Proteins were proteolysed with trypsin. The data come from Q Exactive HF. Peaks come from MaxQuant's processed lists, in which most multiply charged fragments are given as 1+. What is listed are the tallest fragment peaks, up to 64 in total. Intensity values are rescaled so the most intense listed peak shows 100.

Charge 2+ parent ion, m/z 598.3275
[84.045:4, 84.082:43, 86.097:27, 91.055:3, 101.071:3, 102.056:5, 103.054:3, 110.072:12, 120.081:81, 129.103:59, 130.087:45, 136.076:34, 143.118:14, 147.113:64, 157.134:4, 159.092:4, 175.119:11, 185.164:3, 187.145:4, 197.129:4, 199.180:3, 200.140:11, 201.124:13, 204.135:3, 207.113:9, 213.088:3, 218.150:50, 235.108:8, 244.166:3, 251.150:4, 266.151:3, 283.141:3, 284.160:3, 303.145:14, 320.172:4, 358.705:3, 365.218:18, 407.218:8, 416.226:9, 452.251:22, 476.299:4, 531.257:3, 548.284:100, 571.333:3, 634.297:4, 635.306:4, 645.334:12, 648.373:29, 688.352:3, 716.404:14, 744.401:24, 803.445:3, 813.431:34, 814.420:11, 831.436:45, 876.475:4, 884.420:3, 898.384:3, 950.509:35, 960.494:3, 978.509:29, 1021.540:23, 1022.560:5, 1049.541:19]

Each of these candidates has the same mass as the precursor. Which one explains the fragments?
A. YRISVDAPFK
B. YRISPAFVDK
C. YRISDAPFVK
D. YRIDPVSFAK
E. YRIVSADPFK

D, that is, YRIDPVSFAK. Number of matched b and y ions: 4 for A, 4 for B, 5 for C, 14 for D and 4 for E.

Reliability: 0.99
Peak assignments: b(4) 548.284; imm F 120.081; y(1) 147.113; y(1)-18 129.103; y(2) 218.150; b(7) 831.436; y(1)-17 130.087; imm K-17 84.082; a(8) 950.509; b(7)-18 813.431; imm Y 136.076; y(6) 648.373; b(8) 978.509; imm L/I 86.097; b(6) 744.401; y(4) 452.251; b(9) 1049.541; y(3) 365.218; b(2)-17 303.145; y(2)-17 201.124; b(5) 645.334; y(2)-18 200.140; b(7)^2 416.226; int. SF-28 207.113; int. SF 235.108; b(7)-18^2 407.218; int. PV 197.129; y(8) 876.475; b(2) 320.172; a(7) 803.445; int. DP 213.088; b(8)-18 960.494; int. PVS 284.160; int. PVS-18 266.151; b(4)-17 531.257